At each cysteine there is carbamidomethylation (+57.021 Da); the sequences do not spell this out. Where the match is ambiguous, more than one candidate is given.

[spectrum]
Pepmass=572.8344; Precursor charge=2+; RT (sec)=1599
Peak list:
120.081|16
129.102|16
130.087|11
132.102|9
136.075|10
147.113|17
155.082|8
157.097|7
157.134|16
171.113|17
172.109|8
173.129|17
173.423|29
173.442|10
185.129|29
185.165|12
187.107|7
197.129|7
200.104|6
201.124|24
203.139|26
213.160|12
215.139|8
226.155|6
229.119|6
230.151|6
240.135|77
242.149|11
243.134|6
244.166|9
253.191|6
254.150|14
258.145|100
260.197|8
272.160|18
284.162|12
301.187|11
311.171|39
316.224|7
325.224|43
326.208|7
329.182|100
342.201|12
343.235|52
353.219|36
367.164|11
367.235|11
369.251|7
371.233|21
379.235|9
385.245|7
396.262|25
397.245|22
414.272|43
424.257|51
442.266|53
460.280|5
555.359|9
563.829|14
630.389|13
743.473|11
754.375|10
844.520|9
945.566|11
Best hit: QATTLQELLK (90%)
Mods: none; Error: +3.8 ppm; Explained intensity: 11%; Bond coverage: 6 of 9; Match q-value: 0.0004; Measured neutral mass: 1143.654 Da; Order taken from the database: Q1-A2, Q6-L8
Peak annotations: 147.113 [y1+] | 260.197 [y2+] | 630.389 [y5+] | 743.473 [y6+] | 844.520 [y7+] | 945.566 [y8+] | 200.104 [b2+] | 129.102 [y1-H2O+] | 130.087 [y1-NH3+] | 754.375 [b7-H2O+] | 172.109 [a2+] | 563.829 [prec-H2O++]

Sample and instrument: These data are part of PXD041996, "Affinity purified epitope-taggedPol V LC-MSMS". Taxonomy: Arabidopsis thaliana. The sample: strain: T87 cell line; material: cultured cells; genotype: stably expressing 3xFLAG-10xHis-NRPE1 and GFP; extract: anti-FLAG affinity purified Pol V complex; medium: JPL3 medium. Digested with trypsin. Fragmentation: HCD; instrument: Q Exactive.